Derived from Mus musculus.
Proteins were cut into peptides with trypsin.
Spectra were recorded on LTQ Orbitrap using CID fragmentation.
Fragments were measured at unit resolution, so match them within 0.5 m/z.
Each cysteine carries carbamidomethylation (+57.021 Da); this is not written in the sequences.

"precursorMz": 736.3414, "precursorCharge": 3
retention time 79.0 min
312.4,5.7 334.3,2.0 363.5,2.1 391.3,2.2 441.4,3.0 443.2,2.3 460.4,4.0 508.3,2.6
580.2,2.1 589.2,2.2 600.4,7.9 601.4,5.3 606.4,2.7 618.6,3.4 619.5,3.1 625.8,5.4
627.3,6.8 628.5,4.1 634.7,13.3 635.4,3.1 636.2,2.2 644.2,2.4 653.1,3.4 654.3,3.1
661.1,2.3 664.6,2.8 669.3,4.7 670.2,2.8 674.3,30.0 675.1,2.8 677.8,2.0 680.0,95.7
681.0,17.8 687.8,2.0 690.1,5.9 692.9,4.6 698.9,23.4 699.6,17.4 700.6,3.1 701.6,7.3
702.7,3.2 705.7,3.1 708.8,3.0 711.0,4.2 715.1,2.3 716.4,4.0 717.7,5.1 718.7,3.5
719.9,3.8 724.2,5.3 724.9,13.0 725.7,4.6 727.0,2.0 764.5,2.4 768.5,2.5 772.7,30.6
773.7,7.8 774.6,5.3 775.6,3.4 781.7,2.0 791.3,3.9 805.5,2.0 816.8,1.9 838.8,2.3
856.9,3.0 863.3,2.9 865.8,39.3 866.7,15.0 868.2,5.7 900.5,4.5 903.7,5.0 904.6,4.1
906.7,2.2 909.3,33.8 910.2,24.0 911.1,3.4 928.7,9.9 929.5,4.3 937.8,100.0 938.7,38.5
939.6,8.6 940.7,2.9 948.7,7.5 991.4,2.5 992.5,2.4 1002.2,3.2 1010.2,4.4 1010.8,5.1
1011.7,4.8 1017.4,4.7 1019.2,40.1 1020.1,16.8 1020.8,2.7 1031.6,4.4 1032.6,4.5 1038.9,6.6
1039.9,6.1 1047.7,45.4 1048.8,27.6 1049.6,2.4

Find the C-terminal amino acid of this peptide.
R = arginine.

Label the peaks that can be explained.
{"b4": 391.3, "y4": 627.3, "y9^2": 634.7, "y15^3": 680.0, "y10^2 or y16^3": 698.9, "y11^2": 772.7, "y12^2": 865.8, "y13^2": 909.3, "y14-H2O^2 or y14-NH3^2": 928.7, "y14^2": 937.8, "y15^2": 1019.2, "y16^2": 1047.7}

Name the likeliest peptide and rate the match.
- LGYGSWFEHVQEFWEHR: very high, 99%

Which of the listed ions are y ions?
y4, y9, y11, y12, y13, y14, y15 and y16.